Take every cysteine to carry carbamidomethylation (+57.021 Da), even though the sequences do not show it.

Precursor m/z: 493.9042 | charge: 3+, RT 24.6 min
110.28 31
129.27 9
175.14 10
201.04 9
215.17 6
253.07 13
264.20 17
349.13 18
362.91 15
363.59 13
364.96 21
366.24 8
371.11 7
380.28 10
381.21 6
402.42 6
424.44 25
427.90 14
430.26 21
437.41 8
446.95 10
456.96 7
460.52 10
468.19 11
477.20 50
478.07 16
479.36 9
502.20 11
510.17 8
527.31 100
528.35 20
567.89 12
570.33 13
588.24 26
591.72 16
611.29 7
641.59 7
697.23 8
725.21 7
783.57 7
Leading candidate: HDYTAHLDPPASR (confidence 0.99)
Chemical formula: C64H94N20O21 | Monoisotopic mass: 1478.6902 Da | Precursor mass error: +0.4 ppm | Share of listed intensity explained: 55% | Cleavages seen: 6 of 12 | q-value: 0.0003 | Order not shown by the fragments: H1-D2, Y3-A5, L7-D8, P10-S12
Ions assigned: 527.31 y5, 477.20 b8^2+, 110.28 immonium H, 588.24 b5, 430.26 y4, 528.35 y5 iso1, 264.20 y5^2+, 363.59 b6^2+, 570.33 b5-H2O, 253.07 b2, 468.19 b8-H2O^2+, 175.14 y1, 446.95 y8^2+, 725.21 b6

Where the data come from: The sample was taken from Methylorubrum extorquens PA1. Sample conditions: strain: PA1; material: bacterial cells. Cleaved with trypsin. Which instrument and fragmentation? Orbitrap Fusion and HCD. Fragment tolerance: 0.5 m/z.